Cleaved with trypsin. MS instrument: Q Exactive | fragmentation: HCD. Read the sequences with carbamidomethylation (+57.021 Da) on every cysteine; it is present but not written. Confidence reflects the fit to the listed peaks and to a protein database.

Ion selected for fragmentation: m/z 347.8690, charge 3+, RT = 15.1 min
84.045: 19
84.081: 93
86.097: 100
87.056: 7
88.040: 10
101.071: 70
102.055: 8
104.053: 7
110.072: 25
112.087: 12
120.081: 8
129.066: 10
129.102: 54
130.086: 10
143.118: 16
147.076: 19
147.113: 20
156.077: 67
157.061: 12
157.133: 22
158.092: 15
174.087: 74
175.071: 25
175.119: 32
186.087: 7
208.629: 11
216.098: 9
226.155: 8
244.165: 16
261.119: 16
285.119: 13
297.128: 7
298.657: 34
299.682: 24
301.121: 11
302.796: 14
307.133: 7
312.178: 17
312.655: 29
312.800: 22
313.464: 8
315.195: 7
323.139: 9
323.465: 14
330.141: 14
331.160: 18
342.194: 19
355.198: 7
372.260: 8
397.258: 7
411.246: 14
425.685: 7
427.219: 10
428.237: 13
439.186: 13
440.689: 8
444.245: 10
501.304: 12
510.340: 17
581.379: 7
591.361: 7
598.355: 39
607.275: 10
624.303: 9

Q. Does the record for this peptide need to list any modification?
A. No, none.

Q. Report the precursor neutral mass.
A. 1040.585 Da, found by subtracting 1.00728 from the m/z and multiplying the difference by 3.

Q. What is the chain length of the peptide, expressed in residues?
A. 9 amino acid residues.

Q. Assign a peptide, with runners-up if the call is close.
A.
#1 KSDIPEKPK	0.99

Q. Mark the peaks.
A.
ion	m/z
imm. L/I	86.097
imm. K-NH3	84.081
y1-H2O	129.102
y5	598.355
y5++	299.682
y1	147.113
imm. E-H2O	84.045
prec-NH3+++	342.194
b3	331.160
y2	244.165
y4	501.304
y1-NH3	130.086
b4	444.245
imm. D	88.040
b4-NH3	427.219
y2-H2O	226.155
imm. E	102.055
y3	372.260
int PEK	355.198

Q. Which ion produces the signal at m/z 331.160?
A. That peak, m/z 331.160, is b3: the first 3 residues (KSD), charge 1+.

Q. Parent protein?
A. Nucleolar transcription factor 1 (UBTF, P17480), residues 192 to 200.

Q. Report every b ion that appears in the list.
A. b3 and b4.